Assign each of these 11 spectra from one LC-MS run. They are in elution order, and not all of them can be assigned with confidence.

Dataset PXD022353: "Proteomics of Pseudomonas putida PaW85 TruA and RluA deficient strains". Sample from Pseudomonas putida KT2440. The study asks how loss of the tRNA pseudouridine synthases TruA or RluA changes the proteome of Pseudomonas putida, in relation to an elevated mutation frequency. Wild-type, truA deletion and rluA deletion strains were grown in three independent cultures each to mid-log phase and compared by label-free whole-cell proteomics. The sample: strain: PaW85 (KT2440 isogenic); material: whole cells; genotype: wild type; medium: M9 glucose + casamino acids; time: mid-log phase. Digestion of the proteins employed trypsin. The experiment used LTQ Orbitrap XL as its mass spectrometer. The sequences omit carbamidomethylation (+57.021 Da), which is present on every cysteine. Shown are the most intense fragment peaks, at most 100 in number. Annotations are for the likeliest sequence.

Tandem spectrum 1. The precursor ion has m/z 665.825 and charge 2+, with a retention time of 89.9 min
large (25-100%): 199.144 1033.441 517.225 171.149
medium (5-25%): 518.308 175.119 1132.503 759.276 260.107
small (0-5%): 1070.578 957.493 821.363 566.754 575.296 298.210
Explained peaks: 575.296 [y4], 821.363 [y6], 1033.441 [y8], 517.225 [y8++], 1132.503 [y9], 566.754 [y9++], 199.144 [b2], 298.210 [b3], 171.149 [a2], 759.276 [PDMDHY internal]
Hits:
1. VVVPDMDHYQK - 0.90

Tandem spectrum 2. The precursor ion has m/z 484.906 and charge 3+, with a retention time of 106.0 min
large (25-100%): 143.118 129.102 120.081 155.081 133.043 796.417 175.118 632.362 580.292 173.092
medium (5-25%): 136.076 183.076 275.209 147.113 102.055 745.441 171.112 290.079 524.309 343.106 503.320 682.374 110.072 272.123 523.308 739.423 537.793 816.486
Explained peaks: 147.113 [y1], 275.209 [y2], 503.320 [y4], 632.362 [y5], 745.441 [y6], 816.486 [y7], 129.102 [y1-H2O], 537.793 [y9-H2O++], 183.076 [b2-H2O], 343.106 [b3-H2O], 102.055 [a1], 173.092 [a2], 120.081 [F immonium], 133.043 [C(cam) immonium]
Hits:
1. EACEFALEVEKK - 0.99

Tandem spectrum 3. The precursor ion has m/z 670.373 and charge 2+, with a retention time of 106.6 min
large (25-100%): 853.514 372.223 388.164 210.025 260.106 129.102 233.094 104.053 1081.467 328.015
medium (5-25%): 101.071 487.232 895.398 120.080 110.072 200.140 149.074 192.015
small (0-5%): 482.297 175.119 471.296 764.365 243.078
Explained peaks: 372.223 [y4], 471.296 [y5], 853.514 [y9], 260.106 [b2], 388.164 [b3], 487.232 [b4], 129.102 [y1-H2O], 243.078 [b2-NH3], 482.297 [PSVVV internal], 101.071 [Q immonium], 104.053 [M immonium]
Hits:
1. MQQVPSVVVPAGK - 0.90

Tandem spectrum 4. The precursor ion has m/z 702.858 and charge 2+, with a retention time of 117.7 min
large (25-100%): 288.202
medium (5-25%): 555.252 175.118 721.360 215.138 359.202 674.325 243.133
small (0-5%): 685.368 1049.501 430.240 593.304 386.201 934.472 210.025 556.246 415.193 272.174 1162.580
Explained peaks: 175.118 [y1], 359.202 [y3], 430.240 [y4], 593.304 [y5], 721.360 [y6], 934.472 [y8], 1049.501 [y9], 1162.580 [y10], 243.133 [b2], 215.138 [a2]
Hits:
1. ELLDNVQYAPSR - 0.99

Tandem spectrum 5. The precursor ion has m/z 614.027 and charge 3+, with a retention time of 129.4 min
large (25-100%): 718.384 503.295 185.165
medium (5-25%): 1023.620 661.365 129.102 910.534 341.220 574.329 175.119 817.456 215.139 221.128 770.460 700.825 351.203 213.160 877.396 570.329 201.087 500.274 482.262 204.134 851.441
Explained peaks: 175.119 [y1], 503.295 [y5], 574.329 [y6], 661.365 [y7], 718.384 [y8], 817.456 [y9], 213.160 [b2], 341.220 [b3], 910.534 [b9], 1023.620 [b10], 185.165 [a2]
Hits:
1. LVQLKPSSGLVGSAGSALR - 0.99

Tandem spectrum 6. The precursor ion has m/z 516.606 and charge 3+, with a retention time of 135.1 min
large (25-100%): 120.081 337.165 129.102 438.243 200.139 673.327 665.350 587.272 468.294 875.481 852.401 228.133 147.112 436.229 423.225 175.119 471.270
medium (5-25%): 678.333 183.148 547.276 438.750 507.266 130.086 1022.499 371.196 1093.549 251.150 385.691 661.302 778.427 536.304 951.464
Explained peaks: 147.112 [y1], 438.243 [y4], 852.401 [y7], 951.464 [y8], 1022.499 [y9], 1093.549 [y10], 547.276 [y10++], 228.133 [b3], 129.102 [y1-H2O], 130.086 [y1-NH3], 200.139 [a3], 120.081 [F immonium]
Hits:
1. AGVNLAAVNYHFGSK - 0.90

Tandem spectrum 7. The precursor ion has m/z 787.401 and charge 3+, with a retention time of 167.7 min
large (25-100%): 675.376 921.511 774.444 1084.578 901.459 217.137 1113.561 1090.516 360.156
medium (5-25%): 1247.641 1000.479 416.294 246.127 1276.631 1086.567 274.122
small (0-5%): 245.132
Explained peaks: 416.294 [y3], 675.376 [y6], 774.444 [y7], 921.511 [y8], 1084.578 [y9], 1247.641 [y10], 901.459 [y16++], 245.132 [b2], 360.156 [b3], 1000.479 [b10], 1113.561 [b11], 1276.631 [b12], 217.137 [a2]
Hits:
1. MLDAKPADGTLYYFVGSDKLR - 0.99

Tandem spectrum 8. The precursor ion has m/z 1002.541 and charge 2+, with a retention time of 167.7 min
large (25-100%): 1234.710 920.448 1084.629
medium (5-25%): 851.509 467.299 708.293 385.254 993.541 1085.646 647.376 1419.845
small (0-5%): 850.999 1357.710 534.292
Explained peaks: 534.292 [y6], 647.376 [y7], 1084.629 [y12], 708.293 [b6], 920.448 [b8], 1357.710 [b13], 993.541 [parent-H2O++]
Hits:
1. RSGYEDLVPAGIVLTGGTAK - 0.60

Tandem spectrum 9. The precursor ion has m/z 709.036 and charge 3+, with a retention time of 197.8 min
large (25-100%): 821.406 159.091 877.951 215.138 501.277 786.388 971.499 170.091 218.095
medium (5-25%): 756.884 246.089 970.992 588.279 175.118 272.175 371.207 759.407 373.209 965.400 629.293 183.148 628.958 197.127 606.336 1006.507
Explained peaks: 175.118 [y1], 759.407 [y6], 606.336 [y10++], 756.884 [y12++], 821.406 [y13++], 877.951 [y14++], 970.992 [y15++], 1006.507 [y16++], 371.207 [b3], 159.091 [W immonium], 971.499 [y15++ isotope]
Hits:
1. LAWIEWDRPAQPWTVTR - 0.99

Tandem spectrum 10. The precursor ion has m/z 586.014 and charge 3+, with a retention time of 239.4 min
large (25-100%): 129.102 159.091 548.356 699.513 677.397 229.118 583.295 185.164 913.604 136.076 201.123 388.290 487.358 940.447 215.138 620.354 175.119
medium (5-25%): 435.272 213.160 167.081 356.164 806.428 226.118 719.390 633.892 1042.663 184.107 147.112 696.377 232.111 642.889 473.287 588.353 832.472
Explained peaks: 147.112 [y1], 388.290 [y3], 487.358 [y4], 699.513 [y6], 913.604 [y8], 642.889 [y11++], 129.102 [y1-H2O], 356.164 [b3-NH3], 696.377 [b6-H2O], 940.447 [b8-H2O], 232.111 [a2]
Hits:
1. QMIVELEDVLVVLKK - 0.99

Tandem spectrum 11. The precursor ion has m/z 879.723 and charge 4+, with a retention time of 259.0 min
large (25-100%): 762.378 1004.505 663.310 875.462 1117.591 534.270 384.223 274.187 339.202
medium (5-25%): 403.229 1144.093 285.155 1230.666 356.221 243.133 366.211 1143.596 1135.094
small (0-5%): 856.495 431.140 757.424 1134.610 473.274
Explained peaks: 274.187 [y2], 403.229 [y3], 534.270 [y4], 663.310 [y5], 762.378 [y6], 875.462 [y7], 1004.505 [y8], 1117.591 [y9], 1230.666 [y10], 285.155 [b3], 384.223 [b4], 757.424 [b7], 856.495 [b8], 1143.596 [b21++], 366.211 [b4-H2O], 1135.094 [b21-NH3++], 243.133 [EL internal], 431.140 [DDAE internal], 473.274 [VPYI internal], 1144.093 [b21++ isotope]
Hits:
1. QVGVPYIVVFLNKADLVDDAELLELVEMEVR - 0.90